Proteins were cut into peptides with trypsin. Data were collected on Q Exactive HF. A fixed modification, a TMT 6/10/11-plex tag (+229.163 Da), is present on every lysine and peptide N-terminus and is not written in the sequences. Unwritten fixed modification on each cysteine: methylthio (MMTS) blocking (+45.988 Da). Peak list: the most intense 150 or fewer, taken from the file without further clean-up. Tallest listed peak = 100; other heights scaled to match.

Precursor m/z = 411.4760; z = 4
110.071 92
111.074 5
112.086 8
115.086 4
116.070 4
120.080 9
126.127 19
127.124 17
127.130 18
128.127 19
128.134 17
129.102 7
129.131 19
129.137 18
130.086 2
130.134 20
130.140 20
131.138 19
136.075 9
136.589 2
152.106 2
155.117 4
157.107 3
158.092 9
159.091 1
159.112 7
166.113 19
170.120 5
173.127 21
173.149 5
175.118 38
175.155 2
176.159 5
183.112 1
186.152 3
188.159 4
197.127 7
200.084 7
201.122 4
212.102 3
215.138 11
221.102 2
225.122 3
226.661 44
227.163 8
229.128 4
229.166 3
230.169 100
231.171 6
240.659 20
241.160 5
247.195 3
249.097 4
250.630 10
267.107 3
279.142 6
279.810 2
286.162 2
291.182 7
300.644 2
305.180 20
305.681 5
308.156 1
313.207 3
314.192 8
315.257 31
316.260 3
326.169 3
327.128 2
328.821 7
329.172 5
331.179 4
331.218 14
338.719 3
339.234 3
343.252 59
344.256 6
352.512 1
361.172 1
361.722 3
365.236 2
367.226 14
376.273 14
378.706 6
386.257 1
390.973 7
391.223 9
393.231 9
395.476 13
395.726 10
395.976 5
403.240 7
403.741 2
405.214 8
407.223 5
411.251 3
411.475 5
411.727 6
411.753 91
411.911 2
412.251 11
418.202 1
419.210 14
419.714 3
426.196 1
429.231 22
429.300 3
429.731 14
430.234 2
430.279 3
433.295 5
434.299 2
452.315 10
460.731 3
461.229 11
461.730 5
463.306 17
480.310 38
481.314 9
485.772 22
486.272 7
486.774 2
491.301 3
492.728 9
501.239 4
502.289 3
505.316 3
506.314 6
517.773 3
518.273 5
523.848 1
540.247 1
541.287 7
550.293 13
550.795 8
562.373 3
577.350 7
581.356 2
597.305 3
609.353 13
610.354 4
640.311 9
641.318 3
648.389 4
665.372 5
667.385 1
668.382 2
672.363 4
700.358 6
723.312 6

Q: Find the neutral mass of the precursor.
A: First m/z − 1.00728, then × 4: 1641.875 Da.

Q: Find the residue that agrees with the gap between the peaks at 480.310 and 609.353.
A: For a gap of 129.043, the match is glutamate (E), with residue mass 129.043.

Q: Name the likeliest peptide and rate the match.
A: LHELTVM(+15.99)QDRR
P(correct): 99%
Close rivals: none close

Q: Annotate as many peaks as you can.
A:
- 110.071: H immonium
- 111.074: H immonium 13C
- 112.086: R-NH3 immonium
- 126.127: tag reporter
- 127.124: tag reporter
- 127.130: tag reporter
- 128.127: tag reporter
- 128.134: tag reporter
- 129.131: tag reporter
- 129.137: tag reporter
- 130.134: tag reporter
- 130.140: tag reporter
- 131.138: tag reporter
- 157.107: y1-H2O+
- 158.092: y1-NH3+
- 166.113: y2++
- 175.118: y1+
- 230.169: whole tag
- 231.171: whole tag 13C
- 240.659: b2++
- 241.160: b2++ 13C
- 279.142: y4-NH3++
- 305.180: b3++
- 305.681: b3++ 13C
- 313.207: y2-H2O+
- 314.192: y2-NH3+
- 315.257: a1+
- 316.260: a1+ 13C
- 329.172: y5-CH4SO++
- 331.218: y2+
- 343.252: b1+
- 344.256: b1+ 13C
- 361.172: y5++
- 361.722: b4++
- 395.476: parent-CH4SO++++
- 395.726: parent-CH4SO++++ 13C
- 395.976: parent-CH4SO++++ 13C2
- 403.240: b5-H2O++
- 403.741: b5-H2O++ 13C
- 407.223: parent-NH3++++
- 411.475: parent++++
- 411.727: parent++++ 13C
- 429.231: y7-CH4SO++
- 429.731: y7-CH4SO++ 13C
- 430.234: y7-CH4SO++ 13C2
- 452.315: a2+
- 461.229: y7++
- 461.730: y7++ 13C
- 480.310: b2+
- 481.314: b2+ 13C
- 485.772: y8-CH4SO++
- 486.272: y8-CH4SO++ 13C
- 486.774: y8-CH4SO++ 13C2
- 517.773: y8++
- 581.356: a3+
- 609.353: b3+
- 610.354: b3+ 13C

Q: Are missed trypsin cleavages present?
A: 1, namely after R10.

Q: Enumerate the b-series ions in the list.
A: b1, b2, b3 and b4.